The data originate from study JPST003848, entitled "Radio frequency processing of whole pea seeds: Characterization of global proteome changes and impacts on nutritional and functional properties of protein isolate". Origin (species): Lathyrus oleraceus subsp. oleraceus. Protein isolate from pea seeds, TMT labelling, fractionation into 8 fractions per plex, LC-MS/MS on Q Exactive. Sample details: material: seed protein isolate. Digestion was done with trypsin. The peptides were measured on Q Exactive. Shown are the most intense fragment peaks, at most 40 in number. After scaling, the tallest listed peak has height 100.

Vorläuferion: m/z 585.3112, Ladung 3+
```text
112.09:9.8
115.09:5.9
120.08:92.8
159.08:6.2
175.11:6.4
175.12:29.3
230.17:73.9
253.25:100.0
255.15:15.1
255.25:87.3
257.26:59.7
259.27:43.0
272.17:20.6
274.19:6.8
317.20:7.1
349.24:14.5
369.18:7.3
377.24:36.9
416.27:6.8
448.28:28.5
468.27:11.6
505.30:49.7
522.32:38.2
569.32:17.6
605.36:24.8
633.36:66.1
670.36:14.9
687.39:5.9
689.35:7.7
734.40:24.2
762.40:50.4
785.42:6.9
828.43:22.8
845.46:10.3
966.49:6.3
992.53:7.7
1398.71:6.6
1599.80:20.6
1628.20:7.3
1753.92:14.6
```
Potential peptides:
1. (tmt)-FAGQEFGTTTGRPR, confident, 99%
Error: +0.4 ppm
Intensity explained: 62%
From protein: Adenylosuccinate synthetase, chloroplastic (PURA, A0A9D5AYP6)
Protein positions: 353-366
Species: Pisum sativum
Precursor neutral mass: 1752.912 Da
Residues the ladder does not order: T9-R12
Peak annotations: {"175.12": "y1", "272.17": "y2", "687.39": "y6", "845.46": "y8", "992.53": "y9", "689.35": "y13++", "377.24": "b1", "448.28": "b2", "505.30": "b3", "633.36": "b4", "762.40": "b5", "966.49": "b7", "255.15": "y2-NH3", "468.27": "y4-NH3", "569.32": "y5-NH3", "670.36": "y6-NH3", "828.43": "y8-NH3", "349.24": "a1", "605.36": "a4", "734.40": "a5", "1753.92": "precursor", "159.08": "internal GT", "112.09": "imm. R-NH3", "120.08": "imm. F", "230.17": "intact tag"}